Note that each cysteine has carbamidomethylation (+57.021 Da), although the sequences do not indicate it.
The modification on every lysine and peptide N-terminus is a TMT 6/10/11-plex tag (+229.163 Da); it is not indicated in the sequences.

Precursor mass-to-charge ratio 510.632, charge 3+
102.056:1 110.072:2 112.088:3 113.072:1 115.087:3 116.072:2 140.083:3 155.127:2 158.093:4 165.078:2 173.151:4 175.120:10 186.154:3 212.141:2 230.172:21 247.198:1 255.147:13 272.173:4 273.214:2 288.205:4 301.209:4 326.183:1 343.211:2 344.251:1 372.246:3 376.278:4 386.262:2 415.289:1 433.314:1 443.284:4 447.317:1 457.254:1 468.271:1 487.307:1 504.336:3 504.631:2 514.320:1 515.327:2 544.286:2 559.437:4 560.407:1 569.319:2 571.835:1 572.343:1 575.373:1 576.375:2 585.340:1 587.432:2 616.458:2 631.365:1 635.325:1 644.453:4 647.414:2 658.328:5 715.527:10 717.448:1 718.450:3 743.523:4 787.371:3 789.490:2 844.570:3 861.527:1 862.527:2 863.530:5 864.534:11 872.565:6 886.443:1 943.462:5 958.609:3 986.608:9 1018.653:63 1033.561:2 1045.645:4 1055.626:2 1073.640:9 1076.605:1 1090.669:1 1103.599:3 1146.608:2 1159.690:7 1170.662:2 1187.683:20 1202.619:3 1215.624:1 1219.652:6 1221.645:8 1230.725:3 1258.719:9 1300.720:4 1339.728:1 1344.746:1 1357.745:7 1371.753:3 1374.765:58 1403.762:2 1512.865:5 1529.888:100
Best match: KGVENSNAPR
Confidence: 0.99
Other candidates: -
Mods: only the fixed ones | Explained intensity: 51% | Cleavages seen: 9 of 9 | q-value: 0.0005
Explained peaks:
- precursor, 1529.888
- whole tag, 230.172
- b7, 1187.683
- y2-17, 255.147
- y1, 175.120
- a3, 715.527
- b6, 1073.640
- b8, 1258.719
- b5, 986.608
- a7, 1159.690
- b4, 872.565
- y6, 658.328
- y9, 943.462
- a6, 1045.645
- y1-17, 158.093
- a1, 559.437
- b3, 743.523
- y2, 272.173
- b2, 644.453
- a5, 958.609
- imm(R-17), 112.088
- a4, 844.570
- y7, 787.371
- a8, 1230.725
- b1, 587.432
- b6-18, 1055.626
- y5, 544.286
- b7-17, 1170.662
- y3, 343.211
- precursor-18^3, 504.631
- a2, 616.458
- b7-18^2, 585.340
- y3-17, 326.183
- imm(E), 102.056
- y4, 457.254
- y8, 886.443

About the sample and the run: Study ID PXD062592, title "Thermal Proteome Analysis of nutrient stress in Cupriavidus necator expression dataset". In terms of species, the sample is from Cupriavidus necator H16. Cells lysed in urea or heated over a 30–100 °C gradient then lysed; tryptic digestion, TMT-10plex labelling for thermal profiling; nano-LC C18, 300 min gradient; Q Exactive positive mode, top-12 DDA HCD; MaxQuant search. Recorded for this sample: strain: H16; material: cells. Protein digestion was performed with trypsin. Acquisition instrument: Q Exactive. The peak lists were processed by MaxQuant, which moves fragments of known charge to their 1+ m/z.